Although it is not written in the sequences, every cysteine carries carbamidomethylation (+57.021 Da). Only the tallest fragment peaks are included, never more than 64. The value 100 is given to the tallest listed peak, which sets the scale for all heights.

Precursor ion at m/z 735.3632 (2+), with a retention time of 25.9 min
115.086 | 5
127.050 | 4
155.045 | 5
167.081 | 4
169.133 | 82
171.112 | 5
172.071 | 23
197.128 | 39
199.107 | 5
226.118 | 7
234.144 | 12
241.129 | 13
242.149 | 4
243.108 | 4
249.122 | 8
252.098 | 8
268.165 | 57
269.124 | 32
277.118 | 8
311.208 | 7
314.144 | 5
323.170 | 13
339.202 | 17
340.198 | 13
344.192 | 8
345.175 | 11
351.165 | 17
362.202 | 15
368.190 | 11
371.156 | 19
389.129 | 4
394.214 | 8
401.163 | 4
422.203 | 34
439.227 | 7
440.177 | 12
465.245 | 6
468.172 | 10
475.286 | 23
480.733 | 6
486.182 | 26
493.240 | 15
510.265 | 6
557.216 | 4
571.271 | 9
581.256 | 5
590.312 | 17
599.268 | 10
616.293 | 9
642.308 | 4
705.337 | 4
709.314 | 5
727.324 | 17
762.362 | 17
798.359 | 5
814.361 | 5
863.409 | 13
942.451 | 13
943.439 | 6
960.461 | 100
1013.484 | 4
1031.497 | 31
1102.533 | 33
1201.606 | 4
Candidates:
#1 GNPVAAPTGDDLQSK, confident, 99%
Mods: none
Elemental formula: C61H100N18O24
Monoisotopic mass: 1468.7158 Da
Matched intensity: 83%
Neutral mass: 1468.712 Da
Residues the ladder does not order: G1-N2, S14-K15
Peaks accounted for: 234.144 y2; 362.202 y3; 475.286 y4; 590.312 y5; 705.337 y6; 762.362 y7; 863.409 y8; 960.461 y9; 480.733 y9^2; 1031.497 y10; 1102.533 y11; 1201.606 y12; 172.071 b2; 269.124 b3; 368.190 b4; 439.227 b5; 510.265 b6; 344.192 y3-H2O; 345.175 y3-NH3; 942.451 y9-H2O; 943.439 y9-NH3; 1013.484 y10-H2O; 155.045 b2-NH3; 252.098 b3-NH3; 351.165 b4-NH3; 422.203 b5-NH3; 493.240 b6-NH3; 241.129 a3; 340.198 a4; 169.133 internal PV-CO; 171.112 internal VA; 197.128 internal PV; 199.107 internal PT; 242.149 internal LQ; 268.165 internal PVA; 339.202 internal PVAA; 371.156 internal PTGD; 389.129 internal TGDD; 401.163 internal GDDL; 486.182 internal PTGDD; 599.268 internal PTGDDL

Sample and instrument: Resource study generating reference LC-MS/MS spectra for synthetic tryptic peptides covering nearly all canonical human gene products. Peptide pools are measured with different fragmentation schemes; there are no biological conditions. Experimental condition: run type: standard. The method of fragmentation was HCD. These are synthetic peptides, not a digest.